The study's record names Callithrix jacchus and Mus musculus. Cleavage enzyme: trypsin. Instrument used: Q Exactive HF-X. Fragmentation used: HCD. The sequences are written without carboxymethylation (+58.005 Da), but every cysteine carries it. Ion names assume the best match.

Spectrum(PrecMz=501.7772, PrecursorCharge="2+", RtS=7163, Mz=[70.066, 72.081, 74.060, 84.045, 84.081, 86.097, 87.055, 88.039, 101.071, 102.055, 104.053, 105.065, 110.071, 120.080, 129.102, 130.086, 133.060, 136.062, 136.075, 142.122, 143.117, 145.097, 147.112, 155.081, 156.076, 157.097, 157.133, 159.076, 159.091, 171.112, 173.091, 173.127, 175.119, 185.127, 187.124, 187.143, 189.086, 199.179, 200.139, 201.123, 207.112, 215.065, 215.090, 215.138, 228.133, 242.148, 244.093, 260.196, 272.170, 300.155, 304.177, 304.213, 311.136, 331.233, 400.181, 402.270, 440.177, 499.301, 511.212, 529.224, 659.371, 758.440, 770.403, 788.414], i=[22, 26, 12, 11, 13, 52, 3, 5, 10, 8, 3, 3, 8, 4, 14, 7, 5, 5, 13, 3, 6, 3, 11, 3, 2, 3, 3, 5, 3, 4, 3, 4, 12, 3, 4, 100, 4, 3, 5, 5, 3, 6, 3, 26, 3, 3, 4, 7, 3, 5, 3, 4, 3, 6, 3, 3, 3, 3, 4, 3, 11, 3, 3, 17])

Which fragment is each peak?
a(1) (74.06), imm E-H2O (84.05), imm K-NH3 (84.08), imm L/I (86.10), imm E (102.06), y(1)-H2O (129.10), y(1)-NH3 (130.09), y(1) (147.11), int. AI-CO (157.13), int. AI (185.13), a(2) (187.14), b(2) (215.14), y(2) (260.20), int. LEG (300.16), y(3) (331.23), y(4) (402.27), y(7) (659.37), y(8)-H2O (770.40), y(8) (788.41)

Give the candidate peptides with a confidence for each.
TLEGAEAAIK
ID confidence: 99%

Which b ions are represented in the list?
b2.

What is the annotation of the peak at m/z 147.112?
The peak at m/z 147.112 is the ion y(1), which here means the last residue (K), charge 1+.

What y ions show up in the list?
y1, y2, y3, y4, y7 and y8.

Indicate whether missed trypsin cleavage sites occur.
It has none.